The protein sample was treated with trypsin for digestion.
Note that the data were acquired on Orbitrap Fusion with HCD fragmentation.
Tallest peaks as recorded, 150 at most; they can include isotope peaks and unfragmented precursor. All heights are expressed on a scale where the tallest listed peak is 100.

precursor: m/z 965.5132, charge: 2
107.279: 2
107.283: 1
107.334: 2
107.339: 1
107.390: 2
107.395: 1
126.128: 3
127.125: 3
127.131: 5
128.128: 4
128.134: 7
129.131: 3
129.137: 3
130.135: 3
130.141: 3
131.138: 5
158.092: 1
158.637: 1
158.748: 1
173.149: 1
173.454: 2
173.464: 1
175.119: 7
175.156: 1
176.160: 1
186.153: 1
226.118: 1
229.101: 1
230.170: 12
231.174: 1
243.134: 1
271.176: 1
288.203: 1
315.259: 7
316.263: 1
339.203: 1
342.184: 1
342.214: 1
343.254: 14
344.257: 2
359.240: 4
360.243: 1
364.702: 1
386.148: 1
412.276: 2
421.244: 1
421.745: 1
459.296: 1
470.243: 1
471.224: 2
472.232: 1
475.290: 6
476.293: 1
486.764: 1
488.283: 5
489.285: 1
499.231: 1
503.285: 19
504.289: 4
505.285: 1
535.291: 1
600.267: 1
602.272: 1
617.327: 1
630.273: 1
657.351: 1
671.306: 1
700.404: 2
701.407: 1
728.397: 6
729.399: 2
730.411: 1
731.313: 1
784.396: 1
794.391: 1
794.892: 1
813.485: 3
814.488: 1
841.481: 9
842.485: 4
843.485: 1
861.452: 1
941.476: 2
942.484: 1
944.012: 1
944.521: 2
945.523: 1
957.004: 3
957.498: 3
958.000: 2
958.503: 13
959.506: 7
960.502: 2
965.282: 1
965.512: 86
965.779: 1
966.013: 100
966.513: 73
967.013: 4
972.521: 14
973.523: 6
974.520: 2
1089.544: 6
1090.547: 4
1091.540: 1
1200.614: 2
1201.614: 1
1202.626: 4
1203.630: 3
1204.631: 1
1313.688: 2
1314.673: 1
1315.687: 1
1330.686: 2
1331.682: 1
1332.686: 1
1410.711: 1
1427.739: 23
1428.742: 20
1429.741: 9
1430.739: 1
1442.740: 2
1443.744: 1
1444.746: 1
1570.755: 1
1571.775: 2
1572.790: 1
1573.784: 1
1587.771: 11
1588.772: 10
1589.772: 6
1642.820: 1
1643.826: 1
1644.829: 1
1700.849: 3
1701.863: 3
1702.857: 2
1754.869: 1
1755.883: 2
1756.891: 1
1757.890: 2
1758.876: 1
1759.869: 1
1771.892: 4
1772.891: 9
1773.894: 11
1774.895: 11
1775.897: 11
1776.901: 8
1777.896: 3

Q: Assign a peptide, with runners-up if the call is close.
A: {"[TMT6plex]-LC[Carbamidomethyl]PQLMPMLEEALR": "firm"}

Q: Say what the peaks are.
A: 126.128: reporter | 127.125: reporter | 127.131: reporter | 128.128: reporter | 128.134: reporter | 129.131: reporter | 129.137: reporter | 130.135: reporter | 130.141: reporter | 131.138: reporter | 158.092: y1-NH3 | 175.119: y1 | 226.118: int(PQ) | 229.101: int(MP) | 230.170: whole tag | 231.174: whole tag iso1 | 243.134: int(LE) | 271.176: y2-NH3 | 288.203: y2 | 315.259: a1 | 316.263: a1 iso1 | 339.203: int(PQL) | 342.184: int(LMP) | 342.214: y3-NH3 | 343.254: b1 | 344.257: b1 iso1 | 359.240: y3 | 360.243: y3 iso1 | 386.148: int(C[Carbamidomethyl]PQ) | 470.243: int(PQLM) | 471.224: int(PMLE) | 472.232: int(PMLE) iso1 | 475.290: a2 | 476.293: a2 iso1 | 488.283: y4 | 489.285: y4 iso1 | 499.231: int(C[Carbamidomethyl]PQL) | 503.285: b2 | 504.289: b2 iso1 | 600.267: int(PMLEE) | 617.327: y5 | 671.306: int(PMLEEA) | 700.404: a4 | 701.407: a4 iso1 | 728.397: b4 | 729.399: b4 iso1 | 730.411: y6 | 794.391: y13^2+ | 794.892: y13^2+ iso1 | 813.485: a5 | 814.488: a5 iso1 | 841.481: b5 | 842.485: b5 iso1 | 843.485: b5 iso2 | 861.452: y7 | 941.476: y8-NH3 | 942.484: y8-NH3 iso1 | 944.521: a6 | 945.523: a6 iso1 | 957.004: parent-NH3^2+ | 957.498: parent-NH3^2+ iso1 | 958.000: parent-NH3^2+ iso2 | 958.503: y8 | 959.506: y8 iso1 | 960.502: y8 iso2 | 965.512: parent^2+ | 966.013: parent^2+ iso1 | 966.513: parent^2+ iso2 | 967.013: parent^2+ iso3 | 972.521: b6 | 973.523: b6 iso1 | 974.520: b6 iso2 | 1089.544: y9 | 1090.547: y9 iso1 | 1200.614: b8 | 1201.614: b8 iso1 | 1202.626: y10 | 1203.630: y10 iso1 | 1204.631: y10 iso2 | 1313.688: b9 | 1330.686: y11 | 1331.682: y11 iso1 | 1332.686: y11 iso2 | 1410.711: y12-NH3 | 1427.739: y12 | 1428.742: y12 iso1 | 1429.741: y12 iso2 | 1430.739: y12 iso3 | 1442.740: b10 | 1443.744: b10 iso1 | 1444.746: b10 iso2 | 1570.755: y13-NH3 | 1571.775: b11 | 1572.790: b11 iso1 | 1573.784: b11 iso2 | 1587.771: y13 | 1588.772: y13 iso1 | 1589.772: y13 iso2 | 1642.820: b12 | 1643.826: b12 iso1 | 1644.829: b12 iso2